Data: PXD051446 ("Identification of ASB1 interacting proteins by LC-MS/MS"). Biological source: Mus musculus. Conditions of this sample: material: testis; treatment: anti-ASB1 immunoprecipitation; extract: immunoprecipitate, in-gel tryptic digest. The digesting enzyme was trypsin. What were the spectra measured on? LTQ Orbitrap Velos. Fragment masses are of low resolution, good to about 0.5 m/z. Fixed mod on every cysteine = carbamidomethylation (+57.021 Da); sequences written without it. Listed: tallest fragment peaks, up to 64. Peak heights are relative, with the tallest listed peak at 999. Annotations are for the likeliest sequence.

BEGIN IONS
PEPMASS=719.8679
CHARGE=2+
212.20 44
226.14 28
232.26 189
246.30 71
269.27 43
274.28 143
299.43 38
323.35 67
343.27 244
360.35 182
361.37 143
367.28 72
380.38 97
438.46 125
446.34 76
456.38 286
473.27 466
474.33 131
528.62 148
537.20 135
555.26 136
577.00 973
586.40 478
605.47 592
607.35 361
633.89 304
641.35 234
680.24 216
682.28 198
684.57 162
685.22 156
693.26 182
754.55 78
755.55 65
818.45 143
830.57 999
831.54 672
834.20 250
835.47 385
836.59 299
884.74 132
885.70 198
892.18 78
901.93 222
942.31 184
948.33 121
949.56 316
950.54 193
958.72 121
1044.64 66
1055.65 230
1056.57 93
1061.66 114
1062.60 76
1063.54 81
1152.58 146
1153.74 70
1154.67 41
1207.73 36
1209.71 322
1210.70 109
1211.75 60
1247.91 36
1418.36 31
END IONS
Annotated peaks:
  232.26 y2
  360.35 y3
  473.27 y4
  586.40 y5
  830.57 y7
  958.72 y8
  1055.65 y9
  528.62 y9++
  1152.58 y10
  577.00 y10++
  1209.71 y11
  605.47 y11++
  1207.73 b11
  343.27 y3-NH3
  456.38 y4-NH3
  212.20 b2-H2O
  269.27 b3-H2O
  367.28 b4-NH3
  835.47 b8-H2O
  1061.66 b10-H2O
  474.33 y4 isotope
  831.54 y7 isotope
  1056.57 y9 isotope
  1153.74 y10 isotope
  1210.70 y11 isotope
Call: QTGPPQEDILQGR (near certain, 99%)
Precursor error: +0.0 ppm
Bonds covered: 9 of 12
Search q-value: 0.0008
Species: Mus musculus
Residues the ladder does not order: Q1-T2, E7-D8, G12-R13